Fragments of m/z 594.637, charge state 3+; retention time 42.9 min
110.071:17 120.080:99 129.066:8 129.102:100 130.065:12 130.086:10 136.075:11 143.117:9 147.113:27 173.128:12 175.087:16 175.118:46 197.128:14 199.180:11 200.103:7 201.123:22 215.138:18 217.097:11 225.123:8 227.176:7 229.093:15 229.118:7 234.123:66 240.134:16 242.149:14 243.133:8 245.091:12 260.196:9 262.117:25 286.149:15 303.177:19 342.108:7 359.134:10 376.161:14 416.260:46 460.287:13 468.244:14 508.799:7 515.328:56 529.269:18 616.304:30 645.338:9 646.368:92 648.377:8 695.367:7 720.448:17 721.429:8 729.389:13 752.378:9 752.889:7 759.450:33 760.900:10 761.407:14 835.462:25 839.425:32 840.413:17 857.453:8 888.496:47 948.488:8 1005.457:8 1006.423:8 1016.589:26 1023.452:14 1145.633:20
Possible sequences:
1. NFNNFEKEIMVIQR: firm
Calculated monoisotopic mass: 1780.8930 Da | Explained intensity: 57% | Bonds covered: 11 of 13
Peak identities:
- immonium F, 120.080
- y1, 175.118
- EI-CO internal, 215.138
- EI-H2O internal, 225.123
- NN internal, 229.093
- a2, 234.123
- IQ internal, 242.149
- EI internal, 243.133
- b2-NH3, 245.091
- b2, 262.117
- y2-NH3, 286.149
- y2, 303.177
- b3-NH3, 359.134
- b3, 376.161
- y3, 416.260
- y8++, 508.799
- y4, 515.328
- y5, 646.368
- y11-NH3++, 695.367
- y12-NH3++, 752.378
- y6, 759.450
- y12++, 760.900
- y12++ M+1, 761.407
- y7, 888.496
- b8-NH3, 1006.423
- y8, 1016.589
- b8, 1023.452
- y9, 1145.633

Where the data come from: Digestion of the proteins employed trypsin. The spectra come from Orbitrap Exploris 480, and fragmentation was by HCD.